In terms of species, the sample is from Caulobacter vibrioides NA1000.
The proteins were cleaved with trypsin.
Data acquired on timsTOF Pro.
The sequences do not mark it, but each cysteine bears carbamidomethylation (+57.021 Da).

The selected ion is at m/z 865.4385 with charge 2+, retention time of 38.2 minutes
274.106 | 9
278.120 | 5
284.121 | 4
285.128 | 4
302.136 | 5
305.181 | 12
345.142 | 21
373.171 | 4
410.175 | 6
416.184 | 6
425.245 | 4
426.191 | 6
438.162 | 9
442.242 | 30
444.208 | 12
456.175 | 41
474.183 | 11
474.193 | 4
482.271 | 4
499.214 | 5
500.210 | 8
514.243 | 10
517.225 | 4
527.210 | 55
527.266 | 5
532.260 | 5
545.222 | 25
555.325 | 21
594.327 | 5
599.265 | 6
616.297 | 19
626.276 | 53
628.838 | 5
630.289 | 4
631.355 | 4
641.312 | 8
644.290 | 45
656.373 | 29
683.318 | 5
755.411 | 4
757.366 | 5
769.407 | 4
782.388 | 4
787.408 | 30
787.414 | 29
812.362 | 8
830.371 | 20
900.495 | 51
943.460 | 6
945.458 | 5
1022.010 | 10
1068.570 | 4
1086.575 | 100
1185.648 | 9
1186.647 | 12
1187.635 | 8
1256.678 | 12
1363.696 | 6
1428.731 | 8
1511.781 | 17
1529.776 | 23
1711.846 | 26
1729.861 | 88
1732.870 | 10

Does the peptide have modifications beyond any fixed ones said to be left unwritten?
No modification to report.

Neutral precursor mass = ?
Multiplying (m/z − 1.00728) by 2 gives a neutral mass of 1728.862 Da.

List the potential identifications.
EATGDAVWIMTLHSAK (very strong, 99%)

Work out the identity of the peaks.
274.106 int. TGD
284.121 b3-18
302.136 b3
305.181 y3
345.142 int. ATGD
442.242 y4
456.175 b5-18
474.183 b5
517.225 a6
527.210 b6-18
532.260 int. WIMT
545.222 b6
555.325 y5
616.297 a7
626.276 b7-18
628.838 y11^2
644.290 b7
656.373 y6
769.407 y7-18
787.414 y7
812.362 b8-18
830.371 b8
900.495 y8
943.460 b9
1068.570 y9-18
1086.575 y9
1185.648 y10
1186.647 y10+i
1256.678 y11
1428.731 y13
1511.781 y14-18
1529.776 y14
1729.861 precursor

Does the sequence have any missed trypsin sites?
There are none.

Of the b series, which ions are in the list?
b3, b5, b6, b7, b8 and b9.

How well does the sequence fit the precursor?
The expected m/z is 865.4325, making the error +6.9 ppm.

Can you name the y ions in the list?
y3, y4, y5, y6, y7, y8, y9, y10, y11, y13 and y14.